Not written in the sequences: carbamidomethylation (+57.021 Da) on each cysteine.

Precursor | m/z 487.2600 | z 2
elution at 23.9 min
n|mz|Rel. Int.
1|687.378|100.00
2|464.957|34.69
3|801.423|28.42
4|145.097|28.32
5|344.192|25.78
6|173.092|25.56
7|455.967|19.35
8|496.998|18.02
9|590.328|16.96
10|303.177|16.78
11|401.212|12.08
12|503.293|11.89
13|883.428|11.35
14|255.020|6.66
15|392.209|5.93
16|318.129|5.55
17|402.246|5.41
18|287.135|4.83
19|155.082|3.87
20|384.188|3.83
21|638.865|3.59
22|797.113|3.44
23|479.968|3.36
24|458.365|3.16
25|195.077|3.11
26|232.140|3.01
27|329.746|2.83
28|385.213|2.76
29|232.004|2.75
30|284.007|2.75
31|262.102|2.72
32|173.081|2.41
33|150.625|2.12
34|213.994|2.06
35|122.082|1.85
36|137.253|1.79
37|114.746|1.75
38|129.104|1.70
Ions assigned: y2+ +GR (232.140), y3+ +A (303.177), y4+ +V (402.246), y5+ +T (503.293), y6+ +S (590.328), y7+ +P (687.378), y7++ (344.192), y8+ +N (801.423), y8++ (401.212), b2+ +TA (173.092), b3+ +N (287.135), b4+ +P (384.188), y8-H2O++ (392.209), b2-H2O+ (155.082), a2+ (145.097)
Best match: TANPSTVAGR
Certainty: 90%
Theoretical neutral mass: 972.4989 Da; Error: +6.8 ppm; Precursor neutral mass: 972.505 Da; Stretches of unproven order: T1-A2, G9-R10

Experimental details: Derived from Homo sapiens. Frag. method: HCD.